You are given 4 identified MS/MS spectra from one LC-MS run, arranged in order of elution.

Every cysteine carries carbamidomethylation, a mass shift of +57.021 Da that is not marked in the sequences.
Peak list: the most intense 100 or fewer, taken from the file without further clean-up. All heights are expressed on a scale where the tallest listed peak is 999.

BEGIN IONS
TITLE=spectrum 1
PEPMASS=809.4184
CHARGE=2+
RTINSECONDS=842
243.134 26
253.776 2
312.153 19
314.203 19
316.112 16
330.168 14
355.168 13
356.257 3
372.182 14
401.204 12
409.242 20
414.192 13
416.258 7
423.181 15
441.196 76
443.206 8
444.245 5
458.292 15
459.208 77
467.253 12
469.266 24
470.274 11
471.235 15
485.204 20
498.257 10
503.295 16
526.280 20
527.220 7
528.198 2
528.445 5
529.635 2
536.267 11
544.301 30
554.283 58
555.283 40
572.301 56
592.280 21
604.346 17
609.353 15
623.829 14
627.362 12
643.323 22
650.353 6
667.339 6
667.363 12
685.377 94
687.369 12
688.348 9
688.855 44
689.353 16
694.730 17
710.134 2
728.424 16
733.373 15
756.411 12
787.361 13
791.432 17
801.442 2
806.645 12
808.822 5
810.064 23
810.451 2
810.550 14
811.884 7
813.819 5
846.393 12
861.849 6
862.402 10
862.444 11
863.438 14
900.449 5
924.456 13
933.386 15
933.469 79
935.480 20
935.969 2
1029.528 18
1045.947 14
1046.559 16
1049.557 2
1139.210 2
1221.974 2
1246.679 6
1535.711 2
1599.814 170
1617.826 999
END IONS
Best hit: EIESLIAEETNNKK (high, 99%)
Fragment assignments: 503.295 y4, 604.346 y5, 733.373 y6, 862.444 y7, 933.469 y8, 1046.559 y9, 1246.679 y11, 623.829 y11^2, 688.348 y12^2, 243.134 b2, 372.182 b3, 459.208 b4, 572.301 b5, 685.377 b6, 756.411 b7, 1029.528 y9-NH3, 441.196 b4-H2O, 554.283 b5-H2O, 667.363 b6-H2O, 544.301 a5, 728.424 a7, 1617.826 precursor, 312.153 int IES-H2O, 330.168 int IES, 555.283 b5-H2O+i

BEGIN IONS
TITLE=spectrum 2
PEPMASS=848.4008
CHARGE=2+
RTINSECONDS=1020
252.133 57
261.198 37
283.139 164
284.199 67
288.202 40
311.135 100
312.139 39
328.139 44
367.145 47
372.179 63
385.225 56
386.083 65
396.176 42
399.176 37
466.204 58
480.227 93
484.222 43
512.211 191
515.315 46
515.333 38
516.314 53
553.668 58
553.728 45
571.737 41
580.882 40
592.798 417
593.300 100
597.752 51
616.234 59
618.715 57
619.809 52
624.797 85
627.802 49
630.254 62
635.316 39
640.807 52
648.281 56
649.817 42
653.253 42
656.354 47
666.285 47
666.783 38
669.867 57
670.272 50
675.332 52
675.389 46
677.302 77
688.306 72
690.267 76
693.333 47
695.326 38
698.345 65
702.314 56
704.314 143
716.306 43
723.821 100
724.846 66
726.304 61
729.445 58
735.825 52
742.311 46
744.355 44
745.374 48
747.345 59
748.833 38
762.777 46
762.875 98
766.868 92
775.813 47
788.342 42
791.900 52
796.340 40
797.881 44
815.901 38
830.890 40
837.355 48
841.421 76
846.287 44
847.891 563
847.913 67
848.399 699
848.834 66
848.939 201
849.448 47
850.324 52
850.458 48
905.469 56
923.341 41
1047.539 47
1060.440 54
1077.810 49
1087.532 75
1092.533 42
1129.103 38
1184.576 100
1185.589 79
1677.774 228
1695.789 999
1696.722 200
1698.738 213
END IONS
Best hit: YFSNPDDENVINLR (high, 99%)
Fragment assignments: 288.202 y2, 515.333 y4, 1087.532 y9, 1184.576 y10, 592.798 y10^2, 649.817 y11^2, 693.333 y12^2, 766.868 y13^2, 311.135 b2, 512.211 b4, 640.807 y11-H2O^2, 283.139 a2, 848.399 precursor^2, 1695.789 precursor, 312.139 b2+i, 593.300 y10^2+i, 1185.589 y10+i

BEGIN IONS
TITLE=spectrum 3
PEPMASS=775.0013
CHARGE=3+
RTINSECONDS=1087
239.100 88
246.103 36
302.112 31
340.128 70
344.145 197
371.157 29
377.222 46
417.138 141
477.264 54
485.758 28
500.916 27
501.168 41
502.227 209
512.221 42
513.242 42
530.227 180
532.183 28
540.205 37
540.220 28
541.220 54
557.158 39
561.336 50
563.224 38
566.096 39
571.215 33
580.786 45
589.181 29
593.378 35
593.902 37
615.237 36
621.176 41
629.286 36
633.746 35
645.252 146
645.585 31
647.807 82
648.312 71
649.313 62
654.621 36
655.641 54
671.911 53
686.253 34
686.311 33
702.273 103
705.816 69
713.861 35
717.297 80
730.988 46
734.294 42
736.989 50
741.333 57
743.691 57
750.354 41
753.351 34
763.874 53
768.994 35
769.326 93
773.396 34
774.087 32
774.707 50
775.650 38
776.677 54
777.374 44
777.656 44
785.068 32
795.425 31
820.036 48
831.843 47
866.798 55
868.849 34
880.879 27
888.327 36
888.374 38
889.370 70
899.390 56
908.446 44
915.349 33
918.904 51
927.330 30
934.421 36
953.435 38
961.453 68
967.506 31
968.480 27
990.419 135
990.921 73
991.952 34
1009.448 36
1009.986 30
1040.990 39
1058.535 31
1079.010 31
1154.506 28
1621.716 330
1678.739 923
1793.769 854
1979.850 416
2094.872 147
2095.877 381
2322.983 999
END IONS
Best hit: DLDWDGPDDPDNPHNWSSLK (fairly high, 90%)
Fragment assignments: 968.480 y8, 647.807 y11^2, 1621.716 y14, 1678.739 y15, 1793.769 y16, 1979.850 y17, 990.419 y17^2, 2094.872 y18, 344.145 b3, 530.227 b4, 645.252 b5, 702.273 b6, 888.374 y16-H2O^2, 512.221 b4-H2O, 502.227 a4, 768.994 precursor-H2O^3, 769.326 precursor-NH3^3, 2322.983 precursor, 302.112 int DW, 417.138 int DWD, 648.312 y11^2+i, 990.921 y17^2+i

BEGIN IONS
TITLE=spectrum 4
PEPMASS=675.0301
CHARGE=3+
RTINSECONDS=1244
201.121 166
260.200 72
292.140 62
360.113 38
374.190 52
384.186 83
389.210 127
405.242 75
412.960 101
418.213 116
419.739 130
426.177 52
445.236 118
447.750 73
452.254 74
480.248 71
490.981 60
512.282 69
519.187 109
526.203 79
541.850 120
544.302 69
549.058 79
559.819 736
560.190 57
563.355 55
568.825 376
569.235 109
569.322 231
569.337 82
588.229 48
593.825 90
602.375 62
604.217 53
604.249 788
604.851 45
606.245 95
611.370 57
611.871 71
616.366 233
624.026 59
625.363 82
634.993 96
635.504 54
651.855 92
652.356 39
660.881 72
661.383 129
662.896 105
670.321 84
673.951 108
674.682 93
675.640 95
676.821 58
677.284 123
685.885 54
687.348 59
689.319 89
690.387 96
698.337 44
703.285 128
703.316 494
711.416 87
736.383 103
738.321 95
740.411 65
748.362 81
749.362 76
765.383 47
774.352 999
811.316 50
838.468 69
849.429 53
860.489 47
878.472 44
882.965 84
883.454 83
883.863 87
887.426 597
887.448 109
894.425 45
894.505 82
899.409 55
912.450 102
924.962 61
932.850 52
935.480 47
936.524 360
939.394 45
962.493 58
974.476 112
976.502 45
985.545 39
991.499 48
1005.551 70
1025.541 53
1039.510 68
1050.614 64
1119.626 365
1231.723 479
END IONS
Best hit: LFLGHTAPVISIAVCPDGR (high, 99%)
Fragment assignments: 604.249 y5, 703.316 y6, 774.352 y7, 887.448 y8, 974.476 y9, 593.825 y11^2, 740.411 b7, 936.524 b9, 568.825 b11^2, 625.363 b12^2, 660.881 b13^2, 559.819 b11-H2O^2, 1231.723 b12-H2O, 616.366 b12-H2O^2, 201.121 int IS, 569.322 b11^2+i

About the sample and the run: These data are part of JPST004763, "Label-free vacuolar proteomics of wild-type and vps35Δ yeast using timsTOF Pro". The sample is from Saccharomyces cerevisiae. Sample details: strain: BY4741; material: isolated vacuoles; genotype: vps35 deletion; time: stationary phase. The proteins underwent trypsin digestion. The instrument in this experiment was timsTOF Pro.